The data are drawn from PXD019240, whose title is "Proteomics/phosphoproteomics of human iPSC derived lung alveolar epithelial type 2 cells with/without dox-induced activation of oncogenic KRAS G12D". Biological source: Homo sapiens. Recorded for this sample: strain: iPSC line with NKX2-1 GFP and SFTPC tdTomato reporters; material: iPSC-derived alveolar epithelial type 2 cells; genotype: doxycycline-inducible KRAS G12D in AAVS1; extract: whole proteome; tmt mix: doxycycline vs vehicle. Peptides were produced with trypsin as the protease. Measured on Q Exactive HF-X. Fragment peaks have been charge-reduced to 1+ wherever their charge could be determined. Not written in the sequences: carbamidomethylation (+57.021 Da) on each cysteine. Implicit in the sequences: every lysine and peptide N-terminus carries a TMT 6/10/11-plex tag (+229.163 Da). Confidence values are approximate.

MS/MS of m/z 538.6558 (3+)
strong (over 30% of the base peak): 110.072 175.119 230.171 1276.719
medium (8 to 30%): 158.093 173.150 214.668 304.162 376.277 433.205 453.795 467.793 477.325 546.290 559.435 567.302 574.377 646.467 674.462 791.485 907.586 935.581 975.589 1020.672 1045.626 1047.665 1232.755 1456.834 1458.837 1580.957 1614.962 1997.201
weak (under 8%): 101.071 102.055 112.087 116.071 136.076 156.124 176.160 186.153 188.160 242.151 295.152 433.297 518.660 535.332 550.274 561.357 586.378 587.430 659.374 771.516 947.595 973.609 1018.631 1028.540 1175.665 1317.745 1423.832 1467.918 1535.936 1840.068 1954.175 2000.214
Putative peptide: KSPYLPSAHR
Certainty: confident
Mods: only the fixed ones
Error: +0.0 ppm
Bond coverage: 6 of 9
Neutral mass: 1612.946 Da
Annotation: Imm-H (110.07); Imm-R-NH3 (112.09); Imm-Y (136.08); y1-NH3 (158.09); y1 (175.12); cleaved tag (230.17); y2-NH3 (295.15); b4(2+) (467.79); y5-NH3 (550.27); a1 (559.44); y5 (567.30); b1 (587.43); a2 (646.47); b2 (674.46); b3 (771.52); b5 (1047.67)